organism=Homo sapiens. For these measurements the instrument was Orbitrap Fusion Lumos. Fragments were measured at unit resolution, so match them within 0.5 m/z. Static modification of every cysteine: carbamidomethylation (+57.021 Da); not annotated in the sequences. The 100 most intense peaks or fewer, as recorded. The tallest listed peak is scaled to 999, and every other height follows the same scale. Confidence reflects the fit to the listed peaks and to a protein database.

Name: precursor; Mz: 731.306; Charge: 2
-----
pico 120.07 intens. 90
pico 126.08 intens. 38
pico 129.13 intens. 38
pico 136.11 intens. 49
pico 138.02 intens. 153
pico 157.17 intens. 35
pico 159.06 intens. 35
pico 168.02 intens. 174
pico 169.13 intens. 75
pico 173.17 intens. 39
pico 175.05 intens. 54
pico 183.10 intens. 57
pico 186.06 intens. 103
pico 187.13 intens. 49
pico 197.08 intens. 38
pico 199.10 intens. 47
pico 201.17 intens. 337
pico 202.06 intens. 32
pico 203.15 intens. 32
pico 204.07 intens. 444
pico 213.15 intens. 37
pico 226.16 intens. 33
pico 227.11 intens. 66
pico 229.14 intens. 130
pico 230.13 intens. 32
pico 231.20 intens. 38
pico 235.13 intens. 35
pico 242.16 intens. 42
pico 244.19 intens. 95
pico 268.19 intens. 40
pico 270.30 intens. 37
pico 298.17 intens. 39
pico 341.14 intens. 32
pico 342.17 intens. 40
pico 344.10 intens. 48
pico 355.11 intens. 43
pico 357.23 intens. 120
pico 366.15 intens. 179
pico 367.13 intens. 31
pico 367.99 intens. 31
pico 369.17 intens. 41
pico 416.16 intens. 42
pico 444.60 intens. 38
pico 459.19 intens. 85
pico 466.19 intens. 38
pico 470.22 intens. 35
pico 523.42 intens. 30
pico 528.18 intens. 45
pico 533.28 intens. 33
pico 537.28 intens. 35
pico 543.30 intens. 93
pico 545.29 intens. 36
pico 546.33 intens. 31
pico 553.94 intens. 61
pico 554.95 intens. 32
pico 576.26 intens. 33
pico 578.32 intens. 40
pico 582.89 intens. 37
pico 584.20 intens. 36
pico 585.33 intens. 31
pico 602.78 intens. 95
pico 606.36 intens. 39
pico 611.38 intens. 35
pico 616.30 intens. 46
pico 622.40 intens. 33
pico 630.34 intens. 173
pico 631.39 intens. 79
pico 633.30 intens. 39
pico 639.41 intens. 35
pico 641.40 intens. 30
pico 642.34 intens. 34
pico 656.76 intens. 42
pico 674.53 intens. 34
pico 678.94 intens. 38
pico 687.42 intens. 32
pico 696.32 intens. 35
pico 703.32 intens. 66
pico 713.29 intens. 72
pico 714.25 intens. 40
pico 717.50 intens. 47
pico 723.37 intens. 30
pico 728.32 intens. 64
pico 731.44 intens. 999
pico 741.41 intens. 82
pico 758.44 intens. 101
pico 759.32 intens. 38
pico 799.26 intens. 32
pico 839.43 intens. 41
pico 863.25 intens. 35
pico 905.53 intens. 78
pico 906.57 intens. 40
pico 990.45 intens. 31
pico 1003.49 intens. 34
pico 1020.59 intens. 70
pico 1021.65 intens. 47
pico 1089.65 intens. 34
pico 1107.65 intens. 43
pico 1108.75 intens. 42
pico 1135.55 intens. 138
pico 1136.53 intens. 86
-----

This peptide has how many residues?
Number of residues: 11.

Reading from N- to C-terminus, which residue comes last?
Arginine, i.e. R.

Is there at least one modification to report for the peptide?
Yes. Reportable: phosphorylation on S10.

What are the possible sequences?
DLDDFQSWLS[Phospho]R
Confidence: high

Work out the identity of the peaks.
* 175.05 = y(1)
* 342.17 = y(2)
* 641.40 = y(4)
* 728.32 = y(5)
* 1003.49 = y(7)
* 229.14 = b(2)
* 344.10 = b(3)
* 459.19 = b(4)
* 606.36 = b(5)
* 157.17 = y(1)-H2O
* 244.19 = y(2)-H3PO4
* 357.23 = y(3)-H3PO4
* 543.30 = y(4)-H3PO4
* 630.34 = y(5)-H3PO4
* 758.44 = y(6)-H3PO4
* 905.53 = y(7)-H3PO4
* 1020.59 = y(8)-H3PO4
* 1135.55 = y(9)-H3PO4
* 990.45 = b(8)-NH3
* 201.17 = a(2)
* 120.07 = Imm-F
* 159.06 = Imm-W
* 631.39 = y(5)-H3PO4 M+1
* 759.32 = y(6)-H3PO4 M+1
* 906.57 = y(7)-H3PO4 M+1
* 1021.65 = y(8)-H3PO4 M+1
* 1136.53 = y(9)-H3PO4 M+1

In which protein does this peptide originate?
Spectrin beta chain, non-erythrocytic 1 (SPTBN1, Q01082), residues 1070 to 1080.